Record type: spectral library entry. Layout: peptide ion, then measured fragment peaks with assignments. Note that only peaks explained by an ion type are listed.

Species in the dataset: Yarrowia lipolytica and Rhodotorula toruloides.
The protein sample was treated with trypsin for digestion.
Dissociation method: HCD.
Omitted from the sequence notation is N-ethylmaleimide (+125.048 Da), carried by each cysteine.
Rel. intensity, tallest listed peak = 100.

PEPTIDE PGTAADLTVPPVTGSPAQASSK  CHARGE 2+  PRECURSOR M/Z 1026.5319
[256.13,2] (b(3))
[327.16,2] (b(4))
[398.20,5] (b(5))
[495.22,5] (b(6)-H2O)
[513.23,10] (b(6))
[608.30,4] (b(7)-H2O)
[613.83,2] (y(13)^2+)
[626.31,6] (b(7))
[688.36,6] (y(7))
[709.35,12] (b(8)-H2O)
[727.36,8] (b(8))
[798.43,3] (a(9))
[808.42,22] (b(9)-H2O)
[826.43,12] (b(9))
[832.42,2] (y(9))
[933.47,3] (y(10))
[1017.54,2] (prec-H2O^2+)
[1032.54,2] (y(11))
[1129.59,5] (y(12))
[1208.63,4] (y(13)-H2O)
[1226.64,100] (y(13))
[1325.70,8] (y(14))
[1426.76,6] (y(15))
[1539.84,3] (y(16))
Confidence: confident, 99%

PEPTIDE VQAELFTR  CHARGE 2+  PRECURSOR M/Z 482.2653
[120.08,2] (imm. F)
[175.12,3] (y(1))
[200.10,1] (int(QA))
[200.14,2] (a(2))
[211.11,12] (b(2)-NH3)
[228.13,25] (b(2))
[259.14,1] (y(2)-NH3)
[276.17,4] (y(2))
[299.17,4] (b(3))
[314.17,1] (int(AEL))
[406.21,1] (y(3)-NH3)
[423.23,10] (y(3))
[423.73,21] (y(7)-H2O^2+)
[432.73,2] (y(7)^2+)
[536.32,12] (y(4))
[665.36,15] (y(5))
[718.38,1] (y(6)-H2O)
[736.40,100] (y(6))
[847.43,16] (y(7)-NH3)
[864.45,10] (y(7))
Confidence: confident, 99%

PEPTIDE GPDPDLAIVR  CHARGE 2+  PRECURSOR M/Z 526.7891
[127.09,23] (a(2))
[155.08,15] (b(2))
[175.12,4] (y(1))
[185.09,2] (int(PD-CO))
[213.09,12] (int(PD))
[252.10,3] (b(3)-H2O)
[270.11,48] (b(3))
[274.19,3] (y(2))
[300.16,1] (int(DLA))
[328.11,2] (int(DPD))
[367.16,1] (b(4))
[387.27,6] (y(3))
[392.24,34] (y(7)^2+)
[397.21,2] (int(PDLA))
[449.75,4] (y(8)^2+)
[458.31,12] (y(4))
[482.19,2] (b(5))
[498.28,7] (y(9)^2+)
[517.78,6] (prec-H2O^2+)
[571.39,15] (y(5))
[595.27,3] (b(6))
[666.31,1] (b(7))
[686.42,11] (y(6))
[783.47,100] (y(7))
[898.50,31] (y(8))
Confidence: confident, 99%

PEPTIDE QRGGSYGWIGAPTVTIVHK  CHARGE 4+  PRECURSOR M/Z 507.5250
[110.07,2] (imm. H)
[129.10,1] (y(1)-H2O)
[130.09,1] (y(1)-NH3)
[136.07,10] (imm. Y)
[147.11,4] (y(1))
[159.09,30] (imm. W)
[171.11,8] (int(IG))
[181.10,2] (int(PT-H2O))
[199.11,4] (int(PT))
[216.11,4] (int(GW-CO))
[237.13,1] (int(VH))
[242.15,3] (int(IGA))
[244.11,10] (int(GW))
[266.16,2] (y(2)-H2O)
[272.17,6] (int(WI-CO))
[284.17,6] (y(2))
[299.19,2] (y(5)^2+)
[300.17,1] (int(WI))
[344.66,2] (b(7)-H2O^2+)
[353.66,1] (b(7)^2+)
[357.19,1] (int(GWI))
[379.23,4] (y(11)^3+)
[383.24,5] (y(3))
[437.70,3] (b(8)-H2O^2+)
[438.19,2] (b(8)-NH3^2+)
[438.77,11] (y(8)-H2O^2+)
[446.71,11] (b(8)^2+)
[447.77,100] (y(8)^2+)
[458.24,1] (a(5))
[468.23,2] (b(5)-H2O)
[474.29,1] (y(9)-H2O^2+)
[483.29,8] (y(9)^2+)
[486.24,8] (b(5))
[496.32,3] (y(4))
[502.80,4] (y(10)-H2O^2+)
[503.25,3] (b(9)^2+)
[511.80,30] (y(10)^2+)
[531.76,2] (b(10)^2+)
[559.34,2] (y(11)-H2O^2+)
[568.34,22] (y(11)^2+)
[579.36,1] (y(5)-H2O)
[597.37,15] (y(5))
[621.31,6] (a(6))
[649.30,11] (b(6))
[661.38,1] (y(12)^2+)
[678.33,4] (a(7))
[688.31,2] (b(7)-H2O)
[689.30,3] (b(7)-NH3)
[696.44,12] (y(6))
[706.32,46] (b(7))
[779.48,1] (y(7)-H2O)
[797.49,11] (y(7))
[864.41,10] (a(8))
[874.39,2] (b(8)-H2O)
[875.38,2] (b(8)-NH3)
[892.40,42] (b(8))
[894.54,26] (y(8))
[965.58,2] (y(9))
[1022.60,13] (y(10))
[1135.68,1] (y(11))
Confidence: confident, 99%